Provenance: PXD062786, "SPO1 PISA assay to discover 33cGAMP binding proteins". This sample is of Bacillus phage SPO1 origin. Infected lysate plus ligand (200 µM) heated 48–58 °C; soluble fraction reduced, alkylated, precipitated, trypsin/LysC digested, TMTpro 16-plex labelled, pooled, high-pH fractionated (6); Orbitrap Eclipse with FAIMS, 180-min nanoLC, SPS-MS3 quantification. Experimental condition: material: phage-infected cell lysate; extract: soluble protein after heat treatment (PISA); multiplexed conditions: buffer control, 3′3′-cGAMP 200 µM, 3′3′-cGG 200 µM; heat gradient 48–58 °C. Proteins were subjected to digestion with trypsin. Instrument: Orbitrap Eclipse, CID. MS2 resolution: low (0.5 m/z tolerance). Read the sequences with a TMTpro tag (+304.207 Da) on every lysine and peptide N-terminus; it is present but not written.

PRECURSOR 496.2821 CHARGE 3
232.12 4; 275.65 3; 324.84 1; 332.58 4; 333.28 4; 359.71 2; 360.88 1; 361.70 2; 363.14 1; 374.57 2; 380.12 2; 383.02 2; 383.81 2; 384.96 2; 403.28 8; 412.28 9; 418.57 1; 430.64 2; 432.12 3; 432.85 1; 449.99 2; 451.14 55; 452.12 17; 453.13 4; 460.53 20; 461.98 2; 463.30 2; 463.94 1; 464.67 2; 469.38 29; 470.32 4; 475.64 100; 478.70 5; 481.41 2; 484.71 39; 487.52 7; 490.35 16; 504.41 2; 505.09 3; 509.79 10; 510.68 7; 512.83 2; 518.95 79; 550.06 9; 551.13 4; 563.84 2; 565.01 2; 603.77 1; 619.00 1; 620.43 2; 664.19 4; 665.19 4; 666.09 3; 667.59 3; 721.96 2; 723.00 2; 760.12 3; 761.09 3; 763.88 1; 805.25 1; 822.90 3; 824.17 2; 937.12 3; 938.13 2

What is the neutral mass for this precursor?
1485.824 Da, the result of (m/z minus 1.00728) times 3.

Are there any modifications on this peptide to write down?
None.

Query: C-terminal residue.
Lysine (K)

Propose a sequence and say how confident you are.
SGDTGTNVK
How sure: confident, 99%

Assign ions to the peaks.
518.95 b8^2 | 451.14 y1 | 469.38 b7^2 | 460.53 b7-H2O^2 or b7-NH3^2 | 452.12 y1+i | 490.35 prec-H2O^3 | 509.79 b8-H2O^2 | 550.06 y2 | 412.28 b6^2 | 551.13 y2+i | 665.19 b4 | 664.19 y3 | 461.98 y6^2

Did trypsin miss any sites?
Zero missed sites.

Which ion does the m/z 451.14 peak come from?
The peak at m/z 451.14 is assigned to y1, which represents the last residue (K), charge 1+.

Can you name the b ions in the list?
b4, b6, b7 and b8.